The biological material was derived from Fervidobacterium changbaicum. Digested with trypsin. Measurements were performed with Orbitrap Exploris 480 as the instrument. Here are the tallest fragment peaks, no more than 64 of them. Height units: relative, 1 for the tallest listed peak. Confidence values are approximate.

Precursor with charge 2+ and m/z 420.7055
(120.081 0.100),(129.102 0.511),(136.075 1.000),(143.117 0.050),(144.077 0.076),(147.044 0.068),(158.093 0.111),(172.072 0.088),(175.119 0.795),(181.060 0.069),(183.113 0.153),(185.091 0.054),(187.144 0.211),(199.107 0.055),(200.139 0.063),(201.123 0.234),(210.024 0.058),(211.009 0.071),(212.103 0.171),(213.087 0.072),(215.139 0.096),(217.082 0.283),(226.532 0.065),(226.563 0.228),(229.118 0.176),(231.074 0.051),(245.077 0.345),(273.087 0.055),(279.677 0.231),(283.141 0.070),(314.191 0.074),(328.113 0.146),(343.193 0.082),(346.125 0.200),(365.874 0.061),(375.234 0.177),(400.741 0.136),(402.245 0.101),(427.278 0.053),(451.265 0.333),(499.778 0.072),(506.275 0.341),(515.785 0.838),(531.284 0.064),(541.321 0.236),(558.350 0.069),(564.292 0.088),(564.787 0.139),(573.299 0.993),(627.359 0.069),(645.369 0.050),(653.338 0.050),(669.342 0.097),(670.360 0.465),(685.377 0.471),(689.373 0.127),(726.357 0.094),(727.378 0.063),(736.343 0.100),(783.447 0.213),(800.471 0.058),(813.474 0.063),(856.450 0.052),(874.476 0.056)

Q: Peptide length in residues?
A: Number of residues: 7.

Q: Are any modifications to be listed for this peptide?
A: The answer is no.

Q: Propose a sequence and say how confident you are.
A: NGYMSLR, 98%

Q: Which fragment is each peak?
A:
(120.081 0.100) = unknown,(129.102 0.511) = unknown,(136.075 1.000) = imm. Y,(143.117 0.050) = unknown,(144.077 0.076) = a2,(147.044 0.068) = unknown,(158.093 0.111) = y1-NH3,(172.072 0.088) = b2,(175.119 0.795) = y1,(181.060 0.069) = unknown,(183.113 0.153) = unknown,(185.091 0.054) = unknown,(187.144 0.211) = unknown,(199.107 0.055) = unknown,(200.139 0.063) = unknown,(201.123 0.234) = unknown,(210.024 0.058) = unknown,(211.009 0.071) = unknown,(212.103 0.171) = unknown,(213.087 0.072) = unknown,(215.139 0.096) = unknown,(217.082 0.283) = unknown,(226.532 0.065) = unknown,(226.563 0.228) = unknown,(229.118 0.176) = unknown,(231.074 0.051) = unknown,(245.077 0.345) = unknown,(273.087 0.055) = unknown,(279.677 0.231) = unknown,(283.141 0.070) = unknown,(314.191 0.074) = unknown,(328.113 0.146) = unknown,(343.193 0.082) = unknown,(346.125 0.200) = unknown,(365.874 0.061) = unknown,(375.234 0.177) = y3,(400.741 0.136) = unknown,(402.245 0.101) = unknown,(427.278 0.053) = unknown,(451.265 0.333) = unknown,(499.778 0.072) = unknown,(506.275 0.341) = y4,(515.785 0.838) = unknown,(531.284 0.064) = unknown,(541.321 0.236) = unknown,(558.350 0.069) = unknown,(564.292 0.088) = unknown,(564.787 0.139) = unknown,(573.299 0.993) = unknown,(627.359 0.069) = unknown,(645.369 0.050) = unknown,(653.338 0.050) = unknown,(669.342 0.097) = y5,(670.360 0.465) = unknown,(685.377 0.471) = unknown,(689.373 0.127) = unknown,(726.357 0.094) = y6,(727.378 0.063) = unknown,(736.343 0.100) = unknown,(783.447 0.213) = unknown,(800.471 0.058) = unknown,(813.474 0.063) = unknown,(856.450 0.052) = unknown,(874.476 0.056) = unknown

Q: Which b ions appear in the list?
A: b2.

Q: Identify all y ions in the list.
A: y1, y3, y4, y5 and y6.